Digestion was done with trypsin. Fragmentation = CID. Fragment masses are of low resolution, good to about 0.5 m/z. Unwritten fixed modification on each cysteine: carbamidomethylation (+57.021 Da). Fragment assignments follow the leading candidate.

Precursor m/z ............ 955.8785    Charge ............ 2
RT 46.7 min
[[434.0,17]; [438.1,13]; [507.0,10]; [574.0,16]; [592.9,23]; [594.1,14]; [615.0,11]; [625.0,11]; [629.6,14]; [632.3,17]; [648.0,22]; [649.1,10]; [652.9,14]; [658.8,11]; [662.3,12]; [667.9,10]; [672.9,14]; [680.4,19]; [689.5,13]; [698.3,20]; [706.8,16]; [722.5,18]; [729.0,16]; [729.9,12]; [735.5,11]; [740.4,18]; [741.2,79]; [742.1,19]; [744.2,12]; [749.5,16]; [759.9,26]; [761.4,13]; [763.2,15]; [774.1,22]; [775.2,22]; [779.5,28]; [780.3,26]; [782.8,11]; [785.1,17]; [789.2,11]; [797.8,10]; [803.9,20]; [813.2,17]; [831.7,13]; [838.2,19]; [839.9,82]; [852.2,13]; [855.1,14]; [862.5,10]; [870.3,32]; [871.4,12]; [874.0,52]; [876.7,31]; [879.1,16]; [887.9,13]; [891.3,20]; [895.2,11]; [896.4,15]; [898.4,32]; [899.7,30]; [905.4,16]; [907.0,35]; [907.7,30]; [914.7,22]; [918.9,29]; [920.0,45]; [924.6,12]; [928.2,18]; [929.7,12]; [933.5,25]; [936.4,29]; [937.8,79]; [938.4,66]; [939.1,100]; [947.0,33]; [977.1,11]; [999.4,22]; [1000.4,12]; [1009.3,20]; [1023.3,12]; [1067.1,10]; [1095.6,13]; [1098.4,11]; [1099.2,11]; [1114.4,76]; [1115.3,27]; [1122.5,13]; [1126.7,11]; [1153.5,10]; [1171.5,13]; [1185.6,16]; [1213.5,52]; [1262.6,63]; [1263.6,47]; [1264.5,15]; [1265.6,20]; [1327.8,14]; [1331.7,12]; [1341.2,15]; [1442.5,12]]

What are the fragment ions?
434.0 -> y4, 680.4 -> b6-H2O, 698.3 -> b6, 741.2 -> y6, 742.1 -> y6 iso1, 839.9 -> y14++, 870.3 -> y7, 871.4 -> y7 iso1, 947.0 -> precursor-H2O++, 999.4 -> y8, 1000.4 -> y8 iso1, 1114.4 -> y9, 1115.3 -> y9 iso1, 1153.5 -> b10-NH3, 1213.5 -> y10

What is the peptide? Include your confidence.
TMYSNTVDEECFDSGR
Estimated probability: 99%

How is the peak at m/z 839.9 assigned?
m/z: 839.9 | Ion: y14++ | Description: the last 14 residues (YSNTVDEECFDSGR), charge 2+

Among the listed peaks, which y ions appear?
y4, y6, y7, y8, y9, y10 and y14.

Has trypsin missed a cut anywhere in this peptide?
Count: 0.

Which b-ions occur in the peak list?
b6.